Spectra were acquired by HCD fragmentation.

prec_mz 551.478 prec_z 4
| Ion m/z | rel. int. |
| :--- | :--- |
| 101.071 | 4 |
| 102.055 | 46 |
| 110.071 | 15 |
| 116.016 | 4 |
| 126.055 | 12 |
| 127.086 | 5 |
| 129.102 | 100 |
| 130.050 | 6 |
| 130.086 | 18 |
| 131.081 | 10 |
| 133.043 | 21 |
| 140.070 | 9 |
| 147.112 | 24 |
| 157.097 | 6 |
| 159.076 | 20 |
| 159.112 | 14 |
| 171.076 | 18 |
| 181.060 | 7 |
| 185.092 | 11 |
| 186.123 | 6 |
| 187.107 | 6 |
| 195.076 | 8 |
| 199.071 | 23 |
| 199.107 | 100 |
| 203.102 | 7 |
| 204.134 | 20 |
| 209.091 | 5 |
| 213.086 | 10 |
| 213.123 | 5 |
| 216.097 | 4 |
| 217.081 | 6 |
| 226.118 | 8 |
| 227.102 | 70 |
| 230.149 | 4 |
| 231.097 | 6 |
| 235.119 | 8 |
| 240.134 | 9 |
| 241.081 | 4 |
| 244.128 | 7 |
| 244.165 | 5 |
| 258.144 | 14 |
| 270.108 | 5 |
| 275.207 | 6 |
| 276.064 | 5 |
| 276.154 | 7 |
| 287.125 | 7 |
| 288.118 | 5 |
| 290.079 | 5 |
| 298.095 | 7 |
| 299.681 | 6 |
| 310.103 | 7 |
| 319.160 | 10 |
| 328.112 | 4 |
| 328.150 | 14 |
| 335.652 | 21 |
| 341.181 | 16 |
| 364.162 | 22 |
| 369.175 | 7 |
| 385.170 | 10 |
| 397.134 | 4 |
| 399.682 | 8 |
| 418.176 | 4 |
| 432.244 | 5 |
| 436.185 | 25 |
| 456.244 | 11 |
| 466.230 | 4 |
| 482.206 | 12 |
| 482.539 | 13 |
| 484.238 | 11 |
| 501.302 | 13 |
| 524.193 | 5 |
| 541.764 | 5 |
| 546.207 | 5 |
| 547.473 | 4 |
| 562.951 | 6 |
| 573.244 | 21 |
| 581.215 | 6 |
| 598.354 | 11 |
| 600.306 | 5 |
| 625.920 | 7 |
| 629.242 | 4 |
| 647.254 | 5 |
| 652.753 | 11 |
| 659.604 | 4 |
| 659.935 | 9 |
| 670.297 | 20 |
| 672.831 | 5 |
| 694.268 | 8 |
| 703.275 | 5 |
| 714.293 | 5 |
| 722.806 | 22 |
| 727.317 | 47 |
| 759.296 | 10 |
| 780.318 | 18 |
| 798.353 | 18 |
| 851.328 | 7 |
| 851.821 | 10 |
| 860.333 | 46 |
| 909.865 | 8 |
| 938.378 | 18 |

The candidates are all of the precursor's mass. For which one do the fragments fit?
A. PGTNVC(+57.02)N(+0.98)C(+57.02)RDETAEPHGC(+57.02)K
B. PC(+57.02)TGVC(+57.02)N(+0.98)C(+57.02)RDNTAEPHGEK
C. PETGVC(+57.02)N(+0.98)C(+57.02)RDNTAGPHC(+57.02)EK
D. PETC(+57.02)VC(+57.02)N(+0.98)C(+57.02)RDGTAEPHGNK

Answer: C
How many b and y ions does each candidate match? 7 for A, 2 for B, 26 for C and 8 for D.

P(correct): 0.98
Identified fragments: imm. E = 102.055, imm. H = 110.071, y1-H2O = 129.102, y1-NH3 = 130.086, internal TG-CO = 131.081, imm. C(cam) = 133.043, y1 = 147.112, internal GV = 157.097, internal TG = 159.076, a2 = 199.107, internal ET-CO = 203.102, b2-H2O = 209.091, internal ET-H2O = 213.086, internal NT = 216.097, internal AGP = 226.118, b2 = 227.102, internal ET = 231.097, internal PH = 235.119, y2-H2O = 258.144, internal ETG-H2O = 270.108, internal C(+57.02)N(+0.98) = 276.064, y2 = 276.154, y4 2+ = 287.125, internal ETG = 288.118, internal C(+57.02)E = 290.079, internal HC(+57.02) = 298.095, b3 = 328.150, y5 2+ = 335.652, y6 2+ = 364.162, b4 = 385.170, y7 2+ = 399.682, y3-H2O = 418.176, y3 = 436.185, a5 = 456.244, b5-H2O = 466.230, y12 3+ = 482.206, y12 3+ isotope = 482.539, b5 = 484.238, internal PHC(+57.02)E = 524.193, internal C(+57.02)RDN = 546.207, y4 = 573.244, y16 3+ = 625.920, b11 2+ = 652.753, y17 3+ = 659.604, y17 3+ isotope = 659.935, y5 = 670.297, b12-H2O 2+ = 694.268, b12 2+ = 703.275, y12-NH3 2+ = 714.293, y12 2+ = 722.806, y6 = 727.317, b7 = 759.296, y13 2+ = 780.318, y7 = 798.353, y14-H2O 2+ = 851.328, y14-NH3 2+ = 851.821, y14 2+ = 860.333, y15 2+ = 909.865, y16 2+ = 938.378